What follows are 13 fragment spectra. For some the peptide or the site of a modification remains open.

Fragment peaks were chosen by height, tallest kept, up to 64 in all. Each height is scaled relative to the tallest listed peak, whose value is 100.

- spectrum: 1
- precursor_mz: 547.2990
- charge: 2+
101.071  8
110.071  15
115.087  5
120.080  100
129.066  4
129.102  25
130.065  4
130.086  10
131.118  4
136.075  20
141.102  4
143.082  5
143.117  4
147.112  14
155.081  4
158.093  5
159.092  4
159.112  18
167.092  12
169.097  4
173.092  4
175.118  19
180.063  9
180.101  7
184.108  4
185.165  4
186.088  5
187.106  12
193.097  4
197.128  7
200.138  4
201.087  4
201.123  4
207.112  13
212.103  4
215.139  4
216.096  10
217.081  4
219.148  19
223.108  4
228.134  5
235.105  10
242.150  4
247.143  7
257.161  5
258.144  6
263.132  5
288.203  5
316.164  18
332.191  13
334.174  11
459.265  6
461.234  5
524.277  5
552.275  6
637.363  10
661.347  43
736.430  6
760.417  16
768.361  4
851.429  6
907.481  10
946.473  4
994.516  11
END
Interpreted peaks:
ion	m/z
y1 +K	147.112
y3 +GQ	332.191
y4 +Q(deam)	461.234
y6 +LS	661.347
y7 +V	760.417
y8 +F	907.481
y9 +S	994.516
b2 +VS	187.106
b3 +F	334.174
y1-H2O	129.102
y1-NH3	130.086
y2-H2O	257.161
y2-NH3	258.144
b2-H2O	169.097
b3-H2O	316.164
a2	159.112
int. GQ-CO	158.093
int. GQ	186.088
int. LS	201.123
int. SF-CO	207.112
int. SQ(deam)	217.081
int. FV-CO	219.148
int. SF	235.105
int. FV	247.143
immonium Q	101.071
immonium F	120.080
First choice: VSFVLSQ(deam)GQK 98%
Modifications: deamidation on Q7 | Monoisotopic mass: 1092.5815 Da | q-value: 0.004

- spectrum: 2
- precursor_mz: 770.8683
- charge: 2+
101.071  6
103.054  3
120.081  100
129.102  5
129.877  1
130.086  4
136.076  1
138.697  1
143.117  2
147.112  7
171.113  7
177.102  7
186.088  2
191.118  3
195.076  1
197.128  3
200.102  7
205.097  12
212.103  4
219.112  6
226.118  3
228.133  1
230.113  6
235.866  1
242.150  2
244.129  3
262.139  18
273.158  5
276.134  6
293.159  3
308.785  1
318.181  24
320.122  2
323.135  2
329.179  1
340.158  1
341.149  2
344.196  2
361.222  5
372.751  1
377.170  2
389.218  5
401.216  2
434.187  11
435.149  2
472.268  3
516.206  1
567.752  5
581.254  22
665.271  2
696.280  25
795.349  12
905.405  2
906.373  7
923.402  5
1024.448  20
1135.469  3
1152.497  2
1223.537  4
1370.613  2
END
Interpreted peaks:
ion	m/z
y1 +K	147.112
y2 +D	262.139
y3 +D	377.170
y4 +G	434.187
y5 +F	581.254
y6 +D	696.280
y7 +V	795.349
y8 +Q	923.402
y9 +T	1024.448
y10 +Q	1152.497
y11 +A	1223.537
y12 +F	1370.613
b2 +LG	171.113
b3 +F	318.181
b4 +A	389.218
y1-H2O	129.102
y1-NH3	130.086
y2-H2O	244.129
y8-H2O	905.405
y8-NH3	906.373
y10-NH3	1135.469
y10-H2O²⁺	567.752
a2	143.117
a4	361.222
int. GF-CO	177.102
int. FA-CO	191.118
int. AQ	200.102
int. GF	205.097
int. QT-H2O	212.103
int. FA	219.112
int. QV	228.133
int. QT	230.113
int. GFA	276.134
int. DFG	320.122
int. TQV	329.179
int. DFGD	435.149
immonium Q	101.071
immonium F	120.081
First choice: LGFAQTQVDFGDDK 75%

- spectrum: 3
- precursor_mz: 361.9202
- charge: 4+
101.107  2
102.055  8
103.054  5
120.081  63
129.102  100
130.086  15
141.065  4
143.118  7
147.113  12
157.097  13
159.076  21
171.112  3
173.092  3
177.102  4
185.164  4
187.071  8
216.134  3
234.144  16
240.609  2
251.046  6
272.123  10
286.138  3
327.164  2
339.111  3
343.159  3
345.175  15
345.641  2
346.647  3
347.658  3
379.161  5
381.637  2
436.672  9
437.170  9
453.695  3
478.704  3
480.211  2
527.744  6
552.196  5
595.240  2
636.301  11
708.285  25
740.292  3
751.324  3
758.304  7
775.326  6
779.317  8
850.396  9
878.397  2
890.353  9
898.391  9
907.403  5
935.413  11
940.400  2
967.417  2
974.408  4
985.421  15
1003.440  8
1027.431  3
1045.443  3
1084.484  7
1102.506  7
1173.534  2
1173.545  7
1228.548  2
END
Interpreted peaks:
ion	m/z
y1 +K	147.113
y2 +S	234.144
y8	890.353
y9 +I	1003.440
y10 +V	1102.506
y11 +A	1173.545
b2 +GV	157.097
b3 +D	272.123
b4 +A	343.159
b7 +VID(ca)	708.285
b8 +A	779.317
b9 +V	878.397
b10 +G	935.413
y1-NH3	130.086
y2-H2O	216.134
y3-H2O	345.175
y3-H2O²⁺	173.092
y8-H2O²⁺	436.672
y8-NH3²⁺	437.170
y9-H2O	985.421
y10-H2O	1084.484
a2	129.102
a8	751.324
a9	850.396
int. AV-CO	143.118
int. DA-CO	159.076
int. AV	171.112
int. DA	187.071
int. VDA	286.138
immonium K	101.107
immonium E	102.055
immonium F	120.081
First choice: GVDAVIDAVGFESK + a calcium ion in place of two protons (+37.947 Da) (site open) 90%

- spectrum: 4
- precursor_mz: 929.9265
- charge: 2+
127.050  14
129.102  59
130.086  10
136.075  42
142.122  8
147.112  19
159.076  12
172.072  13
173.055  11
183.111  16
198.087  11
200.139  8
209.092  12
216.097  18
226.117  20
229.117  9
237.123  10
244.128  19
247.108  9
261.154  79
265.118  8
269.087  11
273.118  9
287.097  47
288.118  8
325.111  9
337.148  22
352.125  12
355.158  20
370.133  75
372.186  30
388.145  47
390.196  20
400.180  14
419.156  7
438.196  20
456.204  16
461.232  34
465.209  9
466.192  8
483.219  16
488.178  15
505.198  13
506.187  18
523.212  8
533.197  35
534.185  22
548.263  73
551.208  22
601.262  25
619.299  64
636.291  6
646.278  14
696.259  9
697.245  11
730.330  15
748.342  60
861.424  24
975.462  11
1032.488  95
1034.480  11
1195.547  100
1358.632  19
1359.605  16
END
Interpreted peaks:
ion	m/z
y1 +K	147.112
y2 +N	261.154
y3 +E	390.196
y4 +A	461.232
y5 +S	548.263
y6 +A	619.299
y7 +E	748.342
y8 +I	861.424
y9 +N	975.462
y10 +G	1032.488
y11 +Y	1195.547
y13²⁺ +TY	730.330
b2 +IN(deam)	229.117
b4 +GN	400.180
y1-H2O	129.102
y1-NH3	130.086
y2-NH3	244.128
y3-H2O	372.186
b5-H2O	483.219
b6-H2O	646.278
int. AS	159.076
int. GN	172.072
int. N(deam)G	173.055
int. NT-H2O	198.087
int. NT	216.097
int. TY-CO	237.123
int. TY-H2O	247.108
int. TY	265.118
int. GNT	273.118
int. N(deam)GN	287.097
int. EAS	288.118
int. N(deam)GNT	388.145
immonium Y	136.075
First choice: IN(deam)GNTYYGNIEASAENK 98%
Modifications: deamidation on N2 | Monoisotopic mass: 1857.8381 Da | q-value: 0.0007

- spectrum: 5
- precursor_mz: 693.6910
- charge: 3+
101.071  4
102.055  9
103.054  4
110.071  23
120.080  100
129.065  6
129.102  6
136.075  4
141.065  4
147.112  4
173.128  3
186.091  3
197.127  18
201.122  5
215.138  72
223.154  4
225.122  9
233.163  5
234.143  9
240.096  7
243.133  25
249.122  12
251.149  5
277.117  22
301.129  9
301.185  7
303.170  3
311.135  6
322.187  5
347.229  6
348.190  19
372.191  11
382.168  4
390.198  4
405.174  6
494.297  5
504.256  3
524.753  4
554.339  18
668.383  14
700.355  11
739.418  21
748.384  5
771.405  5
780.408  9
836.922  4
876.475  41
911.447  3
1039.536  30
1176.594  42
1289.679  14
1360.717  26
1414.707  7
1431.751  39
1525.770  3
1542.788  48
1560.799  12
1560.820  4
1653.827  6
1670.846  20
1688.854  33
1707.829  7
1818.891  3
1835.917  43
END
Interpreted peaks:
ion	m/z
y1 +K	147.112
y3 +PG	301.185
y5 +PR	554.339
y6 +N	668.383
y7 +A	739.418
y8 +H	876.475
y9 +Y	1039.536
y10 +H	1176.594
y11 +L	1289.679
y12 +A	1360.717
y13 +A	1431.751
y14²⁺ +Q	780.408
y15 +E	1688.854
y16 +F	1835.917
b2 +EL	243.133
b3 +F	390.198
y1-H2O	129.102
y14-NH3	1542.788
y15-H2O	1670.846
y16-NH3	1818.891
b2-H2O	225.122
b3-H2O	372.191
a1	102.055
a2	215.138
int. LH-CO	223.154
int. FE-CO	249.122
int. LH	251.149
int. FE	277.117
int. HY	301.129
int. ALH	322.187
int. FEQ	405.174
immonium Q	101.071
immonium H	110.071
immonium F	120.080
immonium Y	136.075
First choice: ELFEQAALHYHANPRPGK selected as M+1 99%
Modifications: none | Monoisotopic mass: 2077.0494 Da | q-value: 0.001

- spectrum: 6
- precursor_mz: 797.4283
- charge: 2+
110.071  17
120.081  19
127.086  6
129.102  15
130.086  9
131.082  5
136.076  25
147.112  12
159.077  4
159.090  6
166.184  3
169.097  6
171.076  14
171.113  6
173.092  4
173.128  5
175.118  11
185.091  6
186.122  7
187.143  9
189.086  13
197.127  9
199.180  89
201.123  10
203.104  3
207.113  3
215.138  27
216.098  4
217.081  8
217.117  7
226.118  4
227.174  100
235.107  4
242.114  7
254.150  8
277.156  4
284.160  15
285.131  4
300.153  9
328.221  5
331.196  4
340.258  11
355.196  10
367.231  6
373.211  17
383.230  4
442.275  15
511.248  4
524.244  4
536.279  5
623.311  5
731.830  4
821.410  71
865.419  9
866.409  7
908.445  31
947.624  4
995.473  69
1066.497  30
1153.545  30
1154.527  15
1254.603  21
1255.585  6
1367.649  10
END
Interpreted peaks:
ion	m/z
y2 +PT	217.117
y4 +YR	536.279
y5 +S	623.311
y7 +PT	821.410
y8 +S	908.445
y9 +S	995.473
y11 +SA	1153.545
b2 +LI	227.174
b3 +L	340.258
a2	199.180
int. SA-CO	131.082
int. SA	159.077
int. TS-H2O	171.076
int. SP	185.091
int. LT-CO	187.143
int. TS	189.086
int. LT-H2O	197.127
int. LT	215.138
int. ILT	328.221
immonium Y	136.076
First choice: LILTSASSPTSYRPT 99%
Modifications: none | Monoisotopic mass: 1592.8410 Da | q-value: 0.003

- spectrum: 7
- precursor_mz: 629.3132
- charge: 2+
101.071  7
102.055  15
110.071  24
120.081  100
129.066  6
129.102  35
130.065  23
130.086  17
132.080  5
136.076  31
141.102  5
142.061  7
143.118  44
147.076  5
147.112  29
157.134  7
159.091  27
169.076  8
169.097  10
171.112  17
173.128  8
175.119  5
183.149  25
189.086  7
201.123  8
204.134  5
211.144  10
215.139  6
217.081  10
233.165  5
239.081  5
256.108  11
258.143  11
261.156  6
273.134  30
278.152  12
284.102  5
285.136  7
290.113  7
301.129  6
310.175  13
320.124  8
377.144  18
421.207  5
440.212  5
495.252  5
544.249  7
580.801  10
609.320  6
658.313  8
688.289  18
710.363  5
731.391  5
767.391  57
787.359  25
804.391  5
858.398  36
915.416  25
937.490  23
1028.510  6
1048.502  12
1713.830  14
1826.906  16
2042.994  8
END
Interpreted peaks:
ion	m/z
y1 +K	147.112
y2 +Y	310.175
y5 +GIE	609.320
y6 +T	710.363
y7 +G	767.391
y9 +GI	937.490
b3 +DGF	320.124
b4 +G	377.144
y1-H2O	129.102
y1-NH3	130.086
y3-H2O	421.207
immonium E	102.055
immonium F	120.081
immonium Y	136.076
First choice: DGFGIGTGIEYK selected as M+1 99%
Modifications: none | Monoisotopic mass: 1255.6085 Da | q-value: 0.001

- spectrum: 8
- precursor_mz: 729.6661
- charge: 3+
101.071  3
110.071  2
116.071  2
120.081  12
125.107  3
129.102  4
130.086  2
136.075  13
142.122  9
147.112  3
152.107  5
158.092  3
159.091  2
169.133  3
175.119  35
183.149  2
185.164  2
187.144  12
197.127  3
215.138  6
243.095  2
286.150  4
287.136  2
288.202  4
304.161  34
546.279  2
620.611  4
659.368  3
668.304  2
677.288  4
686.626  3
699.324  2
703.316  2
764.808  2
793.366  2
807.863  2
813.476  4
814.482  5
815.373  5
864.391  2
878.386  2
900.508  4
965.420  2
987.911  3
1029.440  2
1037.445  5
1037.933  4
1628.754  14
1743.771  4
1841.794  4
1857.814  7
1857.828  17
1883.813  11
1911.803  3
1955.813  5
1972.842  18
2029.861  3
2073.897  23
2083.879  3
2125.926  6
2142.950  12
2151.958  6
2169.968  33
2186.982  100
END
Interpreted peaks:
ion	m/z
y1 +R	175.119
y2 +E	304.161
y4 +LE	546.279
y5 +L	659.368
y7 +LQ	900.508
y14	1743.771
y15 +N	1857.828
y16 +D	1972.842
y17 +T	2073.897
y17²⁺	1037.445
b2 +LT	215.138
b16	1883.813
y1-NH3	158.092
y2-H2O	286.150
y2-NH3	287.136
y16-NH3	1955.813
b2-H2O	197.127
a2	187.144
precursor	2186.982
immonium Q	101.071
immonium Y	136.075
First choice: LTDNDYQSPNTLQLLEER and a calcium ion in place of two protons (+37.947 Da), position not fixed by the fragments 90%

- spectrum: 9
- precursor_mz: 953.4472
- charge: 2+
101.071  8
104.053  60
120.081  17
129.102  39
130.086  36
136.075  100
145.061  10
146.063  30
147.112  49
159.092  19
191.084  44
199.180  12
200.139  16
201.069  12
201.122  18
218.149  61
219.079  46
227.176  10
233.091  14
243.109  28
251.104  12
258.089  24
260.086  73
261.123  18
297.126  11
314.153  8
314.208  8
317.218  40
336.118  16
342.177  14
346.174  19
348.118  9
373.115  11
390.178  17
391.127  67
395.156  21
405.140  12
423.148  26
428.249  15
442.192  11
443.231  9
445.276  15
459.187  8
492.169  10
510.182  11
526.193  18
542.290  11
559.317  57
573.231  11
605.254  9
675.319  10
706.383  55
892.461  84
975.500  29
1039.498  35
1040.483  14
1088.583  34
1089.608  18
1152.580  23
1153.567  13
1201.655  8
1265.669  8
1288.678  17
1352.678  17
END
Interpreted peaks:
ion	m/z
y1 +K	147.112
y2 +A	218.149
y3 +V	317.218
y4 +Q	445.276
y5 +N	559.317
y6 +F	706.383
y7 +W	892.461
y8 +M(ox)	1039.498
y9 +L	1152.580
y10 +L	1265.669
b2 +MS	219.079
b4 +GD	391.127
y1-H2O	129.102
y1-NH3	130.086
y2-H2O	200.139
y2-NH3	201.122
y4-NH3	428.249
y5-NH3	542.290
y8-CH4SO	975.500
y9-CH4SO	1088.583
b2-H2O	201.069
b3-H2O	258.089
b4-H2O	373.115
a2	191.084
int. SG	145.061
int. LL-CO	199.180
int. LL	227.176
int. YS-H2O	233.091
int. NQ	243.109
int. YS	251.104
int. SGD	260.086
int. SLL	314.208
int. GDY	336.118
int. NQV	342.177
int. FNQ	390.178
int. SGDY	423.148
immonium Q	101.071
immonium M	104.053
immonium F	120.081
immonium Y	136.075
immonium W	159.092
First choice: MSGDYSLLM(ox)WFNQVAK 75%

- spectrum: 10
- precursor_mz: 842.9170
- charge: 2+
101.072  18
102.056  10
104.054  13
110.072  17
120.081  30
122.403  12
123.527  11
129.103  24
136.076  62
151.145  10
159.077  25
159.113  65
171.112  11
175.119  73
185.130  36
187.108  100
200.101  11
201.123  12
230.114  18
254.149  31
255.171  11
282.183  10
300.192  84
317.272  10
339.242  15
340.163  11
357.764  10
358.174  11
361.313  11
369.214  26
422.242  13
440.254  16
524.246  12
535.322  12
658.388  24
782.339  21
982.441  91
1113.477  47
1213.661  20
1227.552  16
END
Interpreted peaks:
ion	m/z
y1 +R	175.119
y4 +SFD	524.246
y6 +EE	782.339
y8 +SL	982.441
y9 +M	1113.477
b2 +SV	187.108
b3 +L	300.192
b3-H2O	282.183
b5-H2O	440.254
a2	159.113
int. AS	159.077
int. LA	185.130
int. SL	201.123
immonium E	102.056
immonium M	104.054
immonium F	120.081
First choice: SVLASLMSLEESFDR selected as M+1 99%
Modifications: none | Monoisotopic mass: 1682.8185 Da | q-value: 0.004

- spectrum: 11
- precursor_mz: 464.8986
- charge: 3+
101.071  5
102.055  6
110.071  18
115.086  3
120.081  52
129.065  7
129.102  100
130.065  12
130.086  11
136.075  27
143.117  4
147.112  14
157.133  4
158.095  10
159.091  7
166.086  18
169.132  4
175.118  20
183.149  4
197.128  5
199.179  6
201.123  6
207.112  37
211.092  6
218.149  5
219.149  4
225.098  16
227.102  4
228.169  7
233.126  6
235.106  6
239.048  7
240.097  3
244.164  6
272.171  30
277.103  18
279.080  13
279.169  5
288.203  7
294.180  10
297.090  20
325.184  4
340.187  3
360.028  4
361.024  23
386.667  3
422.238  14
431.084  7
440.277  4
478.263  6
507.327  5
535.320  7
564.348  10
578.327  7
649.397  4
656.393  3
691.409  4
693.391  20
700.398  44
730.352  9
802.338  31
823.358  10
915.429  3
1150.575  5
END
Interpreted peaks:
ion	m/z
y1 +K	147.112
y2 +A	218.149
y4 +PY	478.263
b2 +SH	225.098
b6²⁺	325.184
b7 +D(ca)	802.338
b8 +L	915.429
y1-H2O	129.102
y1-NH3	130.086
y2-NH3	201.123
y7-H2O	823.358
y10-H2O	1150.575
immonium H	110.071
immonium Y	136.075
First choice: SHITLPDLPYAK, carrying a calcium ion in place of two protons (+37.947 Da) at an undetermined site 90%

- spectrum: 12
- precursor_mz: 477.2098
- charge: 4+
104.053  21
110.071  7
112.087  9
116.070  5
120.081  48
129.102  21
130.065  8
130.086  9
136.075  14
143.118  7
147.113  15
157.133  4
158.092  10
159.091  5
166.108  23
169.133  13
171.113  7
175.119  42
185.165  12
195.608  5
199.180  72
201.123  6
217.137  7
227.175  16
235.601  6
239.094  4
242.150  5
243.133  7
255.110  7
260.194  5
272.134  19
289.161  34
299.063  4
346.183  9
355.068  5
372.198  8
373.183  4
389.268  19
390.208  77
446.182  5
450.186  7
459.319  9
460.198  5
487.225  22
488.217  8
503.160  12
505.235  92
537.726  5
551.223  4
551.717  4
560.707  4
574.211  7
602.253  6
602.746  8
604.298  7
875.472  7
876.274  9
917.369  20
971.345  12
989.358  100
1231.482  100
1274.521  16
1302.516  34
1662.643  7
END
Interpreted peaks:
ion	m/z
y1 +R	175.119
y2 +N	289.161
y3 +T	390.208
y3²⁺	195.608
y4 +D	505.235
y5 +V	604.298
b2 +LI	227.175
b8	989.358
b10 +LE	1231.482
b11 +A	1302.516
y1-NH3	158.092
y2-NH3	272.134
y3-H2O	372.198
y3-NH3	373.183
y4-H2O	487.225
b8-H2O	971.345
a2	199.180
a11	1274.521
int. AV-CO	143.118
int. AV	171.113
int. LE	243.133
immonium M	104.053
immonium R-NH3	112.087
immonium F	120.081
First choice: LIMDDFTDLEAVDTNR, carrying a calcium ion in place of two protons (+37.947 Da) at an undetermined site 90%

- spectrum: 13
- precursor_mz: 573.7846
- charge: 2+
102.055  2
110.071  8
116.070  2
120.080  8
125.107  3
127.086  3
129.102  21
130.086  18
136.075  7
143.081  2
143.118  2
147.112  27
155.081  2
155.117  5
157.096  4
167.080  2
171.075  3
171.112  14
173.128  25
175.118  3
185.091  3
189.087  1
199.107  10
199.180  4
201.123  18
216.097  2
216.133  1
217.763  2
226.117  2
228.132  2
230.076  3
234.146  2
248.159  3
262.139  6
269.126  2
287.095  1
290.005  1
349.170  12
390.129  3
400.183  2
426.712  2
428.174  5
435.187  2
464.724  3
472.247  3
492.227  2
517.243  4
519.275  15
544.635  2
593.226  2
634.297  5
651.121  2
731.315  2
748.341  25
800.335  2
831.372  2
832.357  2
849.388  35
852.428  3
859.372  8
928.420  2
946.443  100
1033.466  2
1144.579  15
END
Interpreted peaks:
ion	m/z
y1 +K	147.112
y2 +D	262.139
y3 +S	349.170
y5 +GL	519.275
y6 +N(deam)	634.297
y7 +N	748.341
y8 +T	849.388
y9 +P	946.443
y10 +S	1033.466
y10²⁺	517.243
b2 +LS	201.123
y1-H2O	129.102
y1-NH3	130.086
y7-NH3	731.315
y8-H2O	831.372
y8-NH3	832.357
y9-H2O²⁺	464.724
a2	173.128
int. GL-CO	143.118
int. SP-CO	157.096
int. SP-H2O	167.080
int. GL	171.112
int. SP	185.091
int. PT	199.107
int. TN	216.097
int. NN(deam)	230.076
int. NN(deam)G	287.095
int. SPTN	400.183
int. PTNN(deam)	428.174
First choice: LSPTNN(deam)GLSDK 99%
Modifications: deamidation on N6 | Monoisotopic mass: 1145.5564 Da | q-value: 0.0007

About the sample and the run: Protease for the digest: trypsin. Instrument for these spectra: Q Exactive. Multiply charged fragments may be listed at their singly charged m/z, since the data were charge-deconvoluted.